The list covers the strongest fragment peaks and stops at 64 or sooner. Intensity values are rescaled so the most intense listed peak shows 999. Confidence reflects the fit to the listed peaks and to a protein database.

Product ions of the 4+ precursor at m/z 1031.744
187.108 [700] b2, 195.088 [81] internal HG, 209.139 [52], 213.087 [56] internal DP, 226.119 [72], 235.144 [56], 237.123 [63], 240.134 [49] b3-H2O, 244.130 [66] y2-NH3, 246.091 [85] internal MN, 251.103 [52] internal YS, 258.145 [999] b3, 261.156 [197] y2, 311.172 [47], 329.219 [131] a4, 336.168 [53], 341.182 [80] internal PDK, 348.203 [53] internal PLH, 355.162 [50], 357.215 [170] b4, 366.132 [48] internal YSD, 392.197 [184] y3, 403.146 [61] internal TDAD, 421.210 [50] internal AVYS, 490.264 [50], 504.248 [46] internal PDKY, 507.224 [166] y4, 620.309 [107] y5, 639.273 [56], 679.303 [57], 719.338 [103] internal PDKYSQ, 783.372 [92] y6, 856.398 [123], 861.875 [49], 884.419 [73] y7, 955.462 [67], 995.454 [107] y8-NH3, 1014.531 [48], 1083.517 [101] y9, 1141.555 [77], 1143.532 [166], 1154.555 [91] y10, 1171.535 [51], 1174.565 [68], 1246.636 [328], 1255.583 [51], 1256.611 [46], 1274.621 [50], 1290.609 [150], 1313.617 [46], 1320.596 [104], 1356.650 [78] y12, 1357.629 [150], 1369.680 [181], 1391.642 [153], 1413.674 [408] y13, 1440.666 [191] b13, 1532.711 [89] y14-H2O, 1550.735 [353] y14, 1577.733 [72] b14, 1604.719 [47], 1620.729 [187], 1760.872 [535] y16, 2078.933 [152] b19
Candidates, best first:
  SVAVYSDPDKYSQHVTDADVSVPLHGTTAAQTYLDMNK	confident, 99%
Modifications: none | Chemical formula: C179H275N47O63S | Bond coverage: 18 of 37 | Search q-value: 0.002 | From protein: Urea amidolyase (DUR1,2, P32528) | Order not shown by the fragments: S1-V2, Y5-Q13, V15-D19, V20-V22, P23-L24, A30-Q31, N37-K38

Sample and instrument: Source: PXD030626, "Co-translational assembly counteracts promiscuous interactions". The sample analysed here came from Saccharomyces cerevisiae. Experimental condition: material: affinity pull-down eluate. Peptides were produced with trypsin as the protease. The mass spectrometer used for acquisition was Orbitrap Fusion Lumos. Charge deconvolution was applied to those fragments whose charge was readable.